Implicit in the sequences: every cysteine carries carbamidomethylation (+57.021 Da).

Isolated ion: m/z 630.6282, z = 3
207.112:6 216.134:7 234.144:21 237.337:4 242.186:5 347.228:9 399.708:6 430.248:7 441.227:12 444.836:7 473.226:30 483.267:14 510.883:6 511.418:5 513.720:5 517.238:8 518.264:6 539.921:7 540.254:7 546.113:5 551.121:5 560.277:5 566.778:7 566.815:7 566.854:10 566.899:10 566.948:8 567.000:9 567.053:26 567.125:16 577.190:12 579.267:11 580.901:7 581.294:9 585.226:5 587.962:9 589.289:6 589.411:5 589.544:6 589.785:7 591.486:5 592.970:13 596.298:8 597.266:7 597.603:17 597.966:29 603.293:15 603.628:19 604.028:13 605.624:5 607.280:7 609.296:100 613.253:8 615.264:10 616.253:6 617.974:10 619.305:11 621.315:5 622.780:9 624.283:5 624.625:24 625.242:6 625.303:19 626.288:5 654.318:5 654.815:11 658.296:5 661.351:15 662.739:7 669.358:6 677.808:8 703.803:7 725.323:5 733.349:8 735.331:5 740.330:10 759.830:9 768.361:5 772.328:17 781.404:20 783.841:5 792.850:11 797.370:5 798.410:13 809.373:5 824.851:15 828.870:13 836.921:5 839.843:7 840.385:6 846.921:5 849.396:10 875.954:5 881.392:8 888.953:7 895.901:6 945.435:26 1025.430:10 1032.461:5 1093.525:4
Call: KIM[Oxidation]EQSPDM[Oxidation]HNAEISK (confidence 99%)
Modified residues: oxidation on M3 and oxidation on M9 | Elemental formula: C77H128N22O29S2 | Monoisotopic mass: 1888.8659 Da | Mass error: -1.7 ppm | Share of listed intensity explained: 35% | Bond coverage: 10 of 15 | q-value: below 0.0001 | Precursor neutral mass: 1888.863 Da
Explained peaks: y(2)-H2O 216.134 | y(2) 234.144 | b(2) 242.186 | y(3) 347.228 | y(7)^2 399.708 | b(4) 518.264 | y(10)^2 579.267 | prec-CH4SO^3 609.296 | b(10)^2 615.264 | y(11)^2 622.780 | prec-H2O^3 624.625 | y(6) 661.351 | b(6)-CH4SO 669.358 | y(12)-H2O^2 677.808 | b(6) 733.349 | b(13)^2 772.328 | y(14)-CH4SO^2 792.850 | y(7) 798.410 | y(14)^2 824.851 | b(14)^2 828.870 | y(15)-CH4SO^2 849.396 | y(15)^2 881.392 | b(8) 945.435 | y(10)-CH4SO 1093.525

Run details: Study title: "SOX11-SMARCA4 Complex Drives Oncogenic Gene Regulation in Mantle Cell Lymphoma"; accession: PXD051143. Derived from Homo sapiens. Enzymatic digestion was performed using trypsin. The measurements used Orbitrap Fusion Lumos as the mass spectrometer and HCD for fragmentation.